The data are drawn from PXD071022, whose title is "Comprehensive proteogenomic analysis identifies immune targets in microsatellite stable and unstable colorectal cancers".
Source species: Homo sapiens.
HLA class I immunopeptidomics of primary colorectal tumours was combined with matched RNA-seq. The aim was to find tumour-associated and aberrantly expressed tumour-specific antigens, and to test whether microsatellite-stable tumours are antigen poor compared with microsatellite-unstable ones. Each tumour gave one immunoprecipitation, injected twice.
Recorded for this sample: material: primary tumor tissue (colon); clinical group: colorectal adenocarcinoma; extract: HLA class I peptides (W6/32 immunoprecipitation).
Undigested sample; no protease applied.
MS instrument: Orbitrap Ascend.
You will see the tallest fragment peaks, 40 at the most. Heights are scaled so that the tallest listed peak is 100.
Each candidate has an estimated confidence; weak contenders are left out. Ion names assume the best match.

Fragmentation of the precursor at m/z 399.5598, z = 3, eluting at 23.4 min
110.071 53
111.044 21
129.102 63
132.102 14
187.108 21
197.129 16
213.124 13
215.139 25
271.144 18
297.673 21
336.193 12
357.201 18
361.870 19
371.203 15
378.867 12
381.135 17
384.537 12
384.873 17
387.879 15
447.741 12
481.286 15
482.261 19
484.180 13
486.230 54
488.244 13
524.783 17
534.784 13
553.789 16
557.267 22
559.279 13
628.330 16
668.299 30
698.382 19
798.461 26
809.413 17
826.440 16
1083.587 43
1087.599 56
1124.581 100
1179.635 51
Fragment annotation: [(132.102, "y1"), (698.382, "y6"), (826.440, "y7"), (534.784, "y9 2+"), (628.330, "b5"), (809.413, "y7-NH3"), (482.261, "b4-NH3"), (110.071, "imm(H)")]
Sequence: KELQEAHTKL
ID confidence: 99%
Alternative assignments: none
Mods: none; Mass error: +1.2 ppm; Backbone bonds with an ion: 5 of 9; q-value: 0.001; Species: Homo sapiens; Order not fixed by the main ion series: E2-L3, A6-K9